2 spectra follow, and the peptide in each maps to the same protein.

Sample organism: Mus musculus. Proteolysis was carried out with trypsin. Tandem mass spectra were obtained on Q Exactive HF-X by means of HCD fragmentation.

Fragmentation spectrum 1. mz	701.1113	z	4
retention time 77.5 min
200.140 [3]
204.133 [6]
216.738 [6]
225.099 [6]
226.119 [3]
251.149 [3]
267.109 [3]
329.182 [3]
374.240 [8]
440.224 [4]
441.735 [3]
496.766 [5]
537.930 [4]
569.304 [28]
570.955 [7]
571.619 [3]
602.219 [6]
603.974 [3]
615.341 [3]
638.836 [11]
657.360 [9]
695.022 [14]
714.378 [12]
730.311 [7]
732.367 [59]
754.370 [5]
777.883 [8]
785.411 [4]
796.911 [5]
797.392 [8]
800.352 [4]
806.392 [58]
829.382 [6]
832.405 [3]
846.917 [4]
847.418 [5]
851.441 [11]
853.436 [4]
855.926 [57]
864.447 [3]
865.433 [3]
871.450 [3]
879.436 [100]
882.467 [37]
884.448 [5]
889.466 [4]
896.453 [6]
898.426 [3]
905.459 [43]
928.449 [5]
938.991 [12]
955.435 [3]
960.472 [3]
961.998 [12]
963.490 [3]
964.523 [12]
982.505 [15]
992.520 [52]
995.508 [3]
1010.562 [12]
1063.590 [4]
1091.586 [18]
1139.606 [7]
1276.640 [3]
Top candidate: (+42.01)-ARLADYFIVVGYDHEKPAGPGEGLGK
Reliability: very high
Other contenders: none in contention
Assigned peaks: [(204.133, "y(2)"), (374.240, "y(4)"), (657.360, "y(7)"), (329.182, "y(7)++"), (714.378, "y(8)"), (785.411, "y(9)"), (882.467, "y(10)"), (441.735, "y(10)++"), (1010.562, "y(11)"), (1139.606, "y(12)"), (638.836, "y(13)++"), (777.883, "y(15)++"), (806.392, "y(16)++"), (537.930, "y(16)+++"), (855.926, "y(17)++"), (570.955, "y(17)+++"), (905.459, "y(18)++"), (603.974, "y(18)+++"), (961.998, "y(19)++"), (569.304, "b(5)"), (732.367, "b(6)"), (879.436, "b(7)"), (440.224, "b(7)++"), (992.520, "b(8)"), (496.766, "b(8)++"), (1091.586, "b(9)"), (865.433, "y(10)-NH3"), (797.392, "y(16)-H2O++"), (846.917, "y(17)-H2O++"), (847.418, "y(17)-NH3++"), (615.341, "b(11)-H2O++"), (851.441, "a(7)"), (964.523, "a(8)"), (1063.590, "a(9)"), (226.119, "internal-PAG"), (267.109, "internal-HE")]

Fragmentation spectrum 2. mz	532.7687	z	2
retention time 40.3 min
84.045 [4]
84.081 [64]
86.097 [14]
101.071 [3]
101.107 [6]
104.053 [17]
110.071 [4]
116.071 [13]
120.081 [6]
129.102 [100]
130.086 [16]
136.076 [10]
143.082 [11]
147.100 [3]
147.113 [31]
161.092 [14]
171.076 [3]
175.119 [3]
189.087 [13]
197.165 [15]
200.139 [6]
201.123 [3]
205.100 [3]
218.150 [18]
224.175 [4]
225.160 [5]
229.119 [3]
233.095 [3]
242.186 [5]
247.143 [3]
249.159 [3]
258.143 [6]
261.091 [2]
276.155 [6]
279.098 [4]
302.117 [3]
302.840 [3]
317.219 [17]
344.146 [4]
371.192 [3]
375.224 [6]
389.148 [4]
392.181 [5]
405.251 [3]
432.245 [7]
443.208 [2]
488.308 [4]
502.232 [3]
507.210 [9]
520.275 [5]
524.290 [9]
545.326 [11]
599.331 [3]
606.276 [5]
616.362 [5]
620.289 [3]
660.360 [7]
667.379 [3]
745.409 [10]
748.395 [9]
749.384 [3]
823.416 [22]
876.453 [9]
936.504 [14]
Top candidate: STMEQLVEK
Reliability: very high
Other contenders: none in contention
Assigned peaks: [(147.113, "y(1)"), (276.155, "y(2)"), (375.224, "y(3)"), (488.308, "y(4)"), (616.362, "y(5)"), (745.409, "y(6)"), (876.453, "y(7)"), (189.087, "b(2)"), (129.102, "y(1)-H2O"), (130.086, "y(1)-NH3"), (258.143, "y(2)-H2O"), (171.076, "b(2)-H2O"), (302.117, "b(3)-H2O"), (161.092, "a(2)"), (371.192, "internal-EQL"), (389.148, "internal-MEQ"), (502.232, "internal-MEQL"), (84.045, "immonium E-H2O"), (84.081, "immonium K-NH3"), (86.097, "immonium L/I"), (101.071, "immonium Q"), (101.107, "immonium K"), (104.053, "immonium M")]
Likely interfering peptide: KLYDIDVAK, 2+, precursor 532.80. Ions: y(2) 218.150, b(2) 242.186, y(3) 317.219, b(3) 405.251, y(4) 432.245, b(4) 520.275, y(5) 545.326, y(6) 660.360, y(7) 823.416, y(8) 936.504

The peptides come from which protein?
Myotubularin-related protein 13 (Sbf2, E9PXF8).